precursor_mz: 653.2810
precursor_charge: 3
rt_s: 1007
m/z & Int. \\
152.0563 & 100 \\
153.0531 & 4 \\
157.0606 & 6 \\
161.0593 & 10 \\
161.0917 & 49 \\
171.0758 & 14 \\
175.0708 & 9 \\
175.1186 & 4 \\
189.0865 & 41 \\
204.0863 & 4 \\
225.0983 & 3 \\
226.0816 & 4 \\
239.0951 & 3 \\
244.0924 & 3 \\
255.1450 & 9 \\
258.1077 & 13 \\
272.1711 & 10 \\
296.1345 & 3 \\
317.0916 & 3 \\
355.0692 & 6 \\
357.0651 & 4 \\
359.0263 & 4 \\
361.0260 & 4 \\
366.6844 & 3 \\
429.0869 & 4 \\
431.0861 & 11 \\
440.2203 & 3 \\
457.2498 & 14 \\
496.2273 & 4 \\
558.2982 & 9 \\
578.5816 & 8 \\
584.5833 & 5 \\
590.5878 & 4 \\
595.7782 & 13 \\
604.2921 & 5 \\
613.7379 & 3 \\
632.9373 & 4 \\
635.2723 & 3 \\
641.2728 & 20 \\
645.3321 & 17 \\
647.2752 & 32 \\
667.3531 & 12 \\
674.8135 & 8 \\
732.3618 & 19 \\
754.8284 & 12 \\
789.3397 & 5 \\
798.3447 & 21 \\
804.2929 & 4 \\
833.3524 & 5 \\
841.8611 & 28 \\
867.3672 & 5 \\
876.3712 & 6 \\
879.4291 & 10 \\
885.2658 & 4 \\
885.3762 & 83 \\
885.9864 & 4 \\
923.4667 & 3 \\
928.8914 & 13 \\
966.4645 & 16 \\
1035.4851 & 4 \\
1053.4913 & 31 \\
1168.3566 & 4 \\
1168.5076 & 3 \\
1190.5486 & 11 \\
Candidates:
1. TSSSSC[Carbamidomethyl]SAHSSFSSTGQPR (prob. 99%)
PTMs: carbamidomethylation on C6; Molecular formula: C76H120N26O33S; Calculated monoisotopic mass: 1956.8232 Da; Precursor mass error: -1.0 ppm; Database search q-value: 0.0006
Explained peaks:
y17^2 885.3762
a2 161.0917
b2 189.0865
parent-18^3 647.2752
y10 1053.4913
y16^2 841.8611
y15^2 798.3447
y7 732.3618
y6 645.3321
y9 966.4645
b2-18 171.0758
y4 457.2498
y11^2 595.7782
y18^2 928.8914
b3-18 258.1077
y14^2 754.8284
y11 1190.5486
y2 272.1711
y8 879.4291
y5 558.2982
y2-17 255.1450
internal SS 175.0708
y13^2 674.8135
y17-18^2 876.3712
internal SS-18 157.0606
y16-17^2 833.3524
y15-18^2 789.3397
y10-18 1035.4851
y17^3 590.5878
y1 175.1186
y7^2 366.6844
internal HS 225.0983
internal SAH 296.1345
b12^2 613.7379
y8^2 440.2203

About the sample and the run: Protease used: trypsin. Precursors were fragmented using HCD.